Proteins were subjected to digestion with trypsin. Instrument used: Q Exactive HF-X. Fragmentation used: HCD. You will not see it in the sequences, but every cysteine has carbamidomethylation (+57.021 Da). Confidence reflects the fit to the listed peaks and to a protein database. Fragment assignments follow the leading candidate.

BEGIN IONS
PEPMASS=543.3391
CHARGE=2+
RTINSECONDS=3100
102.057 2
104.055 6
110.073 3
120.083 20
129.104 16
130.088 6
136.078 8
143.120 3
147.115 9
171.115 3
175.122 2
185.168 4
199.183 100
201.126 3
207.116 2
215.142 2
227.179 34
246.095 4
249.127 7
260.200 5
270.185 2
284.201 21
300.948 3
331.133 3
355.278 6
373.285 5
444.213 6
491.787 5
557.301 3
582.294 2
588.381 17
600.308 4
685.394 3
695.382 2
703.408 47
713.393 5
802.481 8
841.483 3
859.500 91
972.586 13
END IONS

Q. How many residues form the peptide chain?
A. 10 residues long.

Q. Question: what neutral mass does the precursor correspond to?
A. First m/z − 1.00728, then × 2: 1084.664 Da.

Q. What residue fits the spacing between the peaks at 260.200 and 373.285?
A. The step is 113.085; leucine or isoleucine (L/I) has residue mass 113.084 and matches it.

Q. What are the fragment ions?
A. y1 147.12 | y2 260.20 | y3 373.29 | y5 588.38 | y6 703.41 | y7 802.48 | y8 859.50 | y9 972.59 | b2 227.18 | b3 284.20 | b7 713.39 | y1-18 129.10 | y1-17 130.09 | y3-18 355.28 | y6-18 685.39 | y8-18 841.48 | b7-18 695.38 | a2 199.18 | internal LG-28 143.12 | internal LG 171.12 | internal LGV 270.19 | internal N(deam)SQL 444.21

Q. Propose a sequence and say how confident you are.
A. LLGVN(deam)SQLLK, probability 0.99

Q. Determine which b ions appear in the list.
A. b2, b3 and b7.